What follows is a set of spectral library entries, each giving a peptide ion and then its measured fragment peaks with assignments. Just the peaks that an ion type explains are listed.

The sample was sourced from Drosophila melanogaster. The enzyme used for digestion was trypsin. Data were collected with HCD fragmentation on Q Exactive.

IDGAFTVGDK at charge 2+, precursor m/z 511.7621
120.081 [665] imm(F)
129.066 [176] GA internal
129.103 [776] y1-H2O
130.086 [389] y1-NH3
147.113 [525] y1
201.124 [767] a2
229.117 [307] b2
231.112 [267] FT-H2O internal
244.092 [526] DGA internal
249.124 [168] FT internal
258.144 [150] a3
262.140 [321] y2
286.140 [349] b3
319.160 [999] y3
377.183 [172] GAFT internal
418.228 [587] y4
519.277 [391] y5
666.351 [169] y6
794.404 [314] y8
909.436 [203] y9
Est. probability: 0.99

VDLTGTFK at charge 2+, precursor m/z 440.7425
120.081 [999] imm(F)
129.103 [563] y1-H2O
130.087 [171] y1-NH3
147.113 [559] y1
187.108 [540] a2
215.103 [341] b2
242.114 [321] TGT-H2O internal
260.125 [208] TGT internal
294.181 [412] y2
452.252 [167] y4
553.297 [225] y5
666.391 [221] y6
Est. probability: 0.99

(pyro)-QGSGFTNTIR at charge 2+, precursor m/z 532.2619
120.081 [999] imm(F)
158.093 [76] y1-NH3
169.061 [134] b2
175.119 [418] y1
187.144 [54] TI-CO internal
198.087 [44] TN-H2O internal
215.139 [49] TI internal
216.098 [111] TN internal
238.082 [205] b3-H2O
249.124 [81] FT internal
256.092 [137] b3
271.177 [80] y2-NH3
285.120 [84] a4
288.202 [112] y2
295.103 [127] b4-H2O
299.136 [42] TNT-H2O internal
313.113 [144] b4
317.145 [58] TNT internal
389.249 [128] y3
486.268 [93] y4-NH3
503.293 [236] y4
586.328 [44] y5-H2O
587.317 [98] y5-NH3
604.342 [591] y5
751.409 [95] y6
Est. probability: 0.99

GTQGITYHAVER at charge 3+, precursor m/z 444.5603
101.072 [523] imm(Q)
110.072 [973] imm(H)
131.081 [467] a2
136.075 [380] imm(Y)
141.066 [506] b2-H2O
158.092 [371] y1-NH3
175.119 [824] y1
306.167 [245] y5++
403.230 [309] y3
474.268 [999] y4
611.323 [654] y5
774.385 [247] y6
875.438 [296] y7
Est. probability: 0.99